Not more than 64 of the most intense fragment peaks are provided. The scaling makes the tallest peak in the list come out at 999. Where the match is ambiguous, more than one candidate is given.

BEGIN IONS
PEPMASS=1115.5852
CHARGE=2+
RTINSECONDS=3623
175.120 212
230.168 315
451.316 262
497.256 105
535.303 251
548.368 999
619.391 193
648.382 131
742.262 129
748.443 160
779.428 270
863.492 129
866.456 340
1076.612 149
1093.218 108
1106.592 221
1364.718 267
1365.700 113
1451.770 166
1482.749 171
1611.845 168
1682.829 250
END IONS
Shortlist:
* [+304.2071]-TEIMSPLYQDEAPK[+304.2071] (prob. 99%)
Elemental formula: C87[13C]14H162N18[15N]4O31S
Mass error: -13.0 ppm
Explained intensity: 74%
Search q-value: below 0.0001
Protein match: pre-rRNA 2'-O-ribose RNA methyltransferase FTSJ3 (FTSJ3, Q8IY81)
Species: Homo sapiens
Measured neutral mass: 2229.156 Da
Ions assigned: y1 451.316; b2 535.303; y2 548.368; b3 648.382; y4 748.443; b4 779.428; y5 863.492; b5 866.456; b7 1076.612; prec-H2O 2+ 1106.592; y9 1364.718; y10 1451.770; b10 1482.749; b12 1682.829

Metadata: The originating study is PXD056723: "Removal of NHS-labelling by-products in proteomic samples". Species listed for the study: Homo sapiens and Bos taurus. Sample conditions: strain: Expi293; material: cell line tryptic peptides; treatment: Tris quench. The enzyme used for digestion was trypsin. MS instrument: Orbitrap Ascend | fragmentation: HCD.